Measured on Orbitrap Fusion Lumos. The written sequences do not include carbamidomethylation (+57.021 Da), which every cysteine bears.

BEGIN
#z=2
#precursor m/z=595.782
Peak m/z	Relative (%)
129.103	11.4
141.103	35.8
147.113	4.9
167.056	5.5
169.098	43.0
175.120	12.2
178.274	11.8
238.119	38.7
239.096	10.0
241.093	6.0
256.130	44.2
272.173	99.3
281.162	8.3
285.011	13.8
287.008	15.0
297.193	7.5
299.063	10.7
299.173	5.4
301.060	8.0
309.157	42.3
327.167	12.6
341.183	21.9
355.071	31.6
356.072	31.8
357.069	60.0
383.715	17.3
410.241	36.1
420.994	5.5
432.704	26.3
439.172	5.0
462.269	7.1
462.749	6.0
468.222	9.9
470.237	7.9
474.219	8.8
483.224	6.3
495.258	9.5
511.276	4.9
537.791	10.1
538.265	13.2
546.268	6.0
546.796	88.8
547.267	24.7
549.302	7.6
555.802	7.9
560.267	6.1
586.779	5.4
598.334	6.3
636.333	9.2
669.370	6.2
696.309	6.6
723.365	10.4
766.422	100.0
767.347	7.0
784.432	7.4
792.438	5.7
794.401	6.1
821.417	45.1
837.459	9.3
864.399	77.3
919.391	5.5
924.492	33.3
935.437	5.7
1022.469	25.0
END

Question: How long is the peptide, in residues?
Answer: It contains 11 residues.

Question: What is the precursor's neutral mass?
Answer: The m/z less the proton mass (1.00728), all multiplied by 2, is 1189.549 Da.

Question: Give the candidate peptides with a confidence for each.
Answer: APSAAEPPS[Phospho]KR
Reliability: 90%
Alternatives: APSAAPEPS[Phospho]KR [5%]
The order of two neighbouring residues is in doubt.

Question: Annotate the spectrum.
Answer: 766.42 [y7-H3PO4], 546.80 [p-H3PO4^2], 864.40 [y7], 256.13 [b3], 169.10 [b2], 309.16 [b4-H2O], 238.12 [b3-H2O], 141.10 [a2], 924.49 [y9-H3PO4], 432.70 [y7^2], 1022.47 [y9], 383.72 [y7-H3PO4^2], 327.17 [b4], 175.12 [y1], 468.22 [y8^2], 837.46 [y8-H3PO4], 560.27 [y10^2], 462.75 [y9-H3PO4^2], 935.44 [y8], 299.17 [a4], 586.78 [p-H2O^2], 511.28 [y10-H3PO4^2]

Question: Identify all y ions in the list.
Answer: y1, y7, y8, y9 and y10.

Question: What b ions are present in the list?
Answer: b2, b3 and b4.

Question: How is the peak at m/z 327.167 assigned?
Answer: Peak at m/z 327.167, assigned b4: the first 4 residues (APSA), charge 1+.